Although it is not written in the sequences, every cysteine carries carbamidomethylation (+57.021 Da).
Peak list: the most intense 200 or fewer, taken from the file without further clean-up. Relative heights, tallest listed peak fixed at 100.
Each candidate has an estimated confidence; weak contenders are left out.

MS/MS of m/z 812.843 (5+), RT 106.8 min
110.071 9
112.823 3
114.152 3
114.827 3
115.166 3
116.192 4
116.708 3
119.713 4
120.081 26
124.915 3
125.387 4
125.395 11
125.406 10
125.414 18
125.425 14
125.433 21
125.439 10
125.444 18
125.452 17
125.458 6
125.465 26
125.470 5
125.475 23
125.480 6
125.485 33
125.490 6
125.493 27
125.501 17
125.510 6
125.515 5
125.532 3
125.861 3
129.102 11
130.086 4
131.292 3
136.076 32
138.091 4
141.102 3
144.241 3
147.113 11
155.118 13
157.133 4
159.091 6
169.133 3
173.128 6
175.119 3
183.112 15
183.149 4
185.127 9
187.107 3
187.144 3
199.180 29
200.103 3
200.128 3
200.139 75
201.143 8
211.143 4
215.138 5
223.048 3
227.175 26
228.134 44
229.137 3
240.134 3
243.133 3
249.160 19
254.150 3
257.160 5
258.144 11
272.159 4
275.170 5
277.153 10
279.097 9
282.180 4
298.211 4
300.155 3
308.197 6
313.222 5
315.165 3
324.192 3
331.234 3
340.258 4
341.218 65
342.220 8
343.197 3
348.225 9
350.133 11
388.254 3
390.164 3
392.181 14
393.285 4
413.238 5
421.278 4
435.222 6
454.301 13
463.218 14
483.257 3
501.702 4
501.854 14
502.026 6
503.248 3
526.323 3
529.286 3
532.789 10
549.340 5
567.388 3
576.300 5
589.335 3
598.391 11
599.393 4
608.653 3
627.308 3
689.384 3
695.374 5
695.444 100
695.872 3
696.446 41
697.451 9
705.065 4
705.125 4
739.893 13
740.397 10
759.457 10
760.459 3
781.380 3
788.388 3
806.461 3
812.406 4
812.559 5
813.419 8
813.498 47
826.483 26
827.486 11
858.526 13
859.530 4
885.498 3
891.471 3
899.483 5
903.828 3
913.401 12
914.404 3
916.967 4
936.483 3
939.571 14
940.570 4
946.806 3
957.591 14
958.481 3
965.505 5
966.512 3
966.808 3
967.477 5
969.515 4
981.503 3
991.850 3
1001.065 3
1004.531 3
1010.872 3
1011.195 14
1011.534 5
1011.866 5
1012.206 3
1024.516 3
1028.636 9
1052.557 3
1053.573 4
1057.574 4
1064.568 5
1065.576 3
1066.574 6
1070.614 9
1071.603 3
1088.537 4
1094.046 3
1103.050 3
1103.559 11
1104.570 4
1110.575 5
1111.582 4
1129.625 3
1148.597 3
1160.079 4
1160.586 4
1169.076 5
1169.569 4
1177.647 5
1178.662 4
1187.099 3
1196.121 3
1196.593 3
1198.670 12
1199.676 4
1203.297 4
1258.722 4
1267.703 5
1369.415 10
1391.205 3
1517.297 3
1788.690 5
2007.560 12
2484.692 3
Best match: NLLILYDAIGTLADSVGHHLNKPEYIQMLMPPLIQK as its M+1 isotope
Confidence in the match: 90%
Alternatives: none found
Mods: none; Molecular formula: C186H300N46O51S2; Theoretical neutral mass: 4058.1737 Da; Explained intensity: 39%; Bonds covered: 15 of 35; Neutral mass: 4059.179 Da (M+1 peak); Stretches of unproven order: N1-L2, D7-I9, G10-I26, P32-L33
Marked peaks: y6 695.444 | a2 200.139 | b3 341.218 | b2 228.134 | y6+i 696.446 | imm(Y) 136.076 | y7 826.483 | int(LYDA) 463.218 | y8 939.571 | int(LYD) 392.181 | b4 454.301 | y10 1198.670 | y1-H2O 129.102 | y2-NH3 258.144 | y1 147.113 | y7+i 827.486 | y5 598.391 | int(YDA) 350.133 | y6+2i 697.451 | y6^2 348.225 | y9 1070.614 | imm(H) 110.071 | a2+i 201.143 | b3+i 342.220 | int(PPL) 308.197 | y30^3 1110.575 | a3 313.222 | b8-NH3 899.483 | int(PPLIQ) 549.340 | y2 275.170 | y2-H2O 257.160 | int(PPLI) 421.278 | y1-NH3 130.086 | int(IGT) 272.159 | y9-NH3 1053.573 | int(LLI) 340.258 | y8+i 940.570 | y5+i 599.393 | y10+i 1199.676 | y2^2 138.091 | int(IGT-H2O) 254.150 | y27^3 1010.872 | int(DAI) 300.155 | int(PEYI) 503.248 | b2+i 229.137 | int(PEY) 390.164 | y3 388.254 | int(AIGT) 343.197 | b5 567.388 | b3-NH3 324.192

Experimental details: Taxonomy: Homo sapiens. Conditions of this sample: material: Burkitt lymphoma cells; extract: whole proteome; method: Q Exactive LC-MS/MS. The protease used was trypsin. The method of fragmentation was HCD.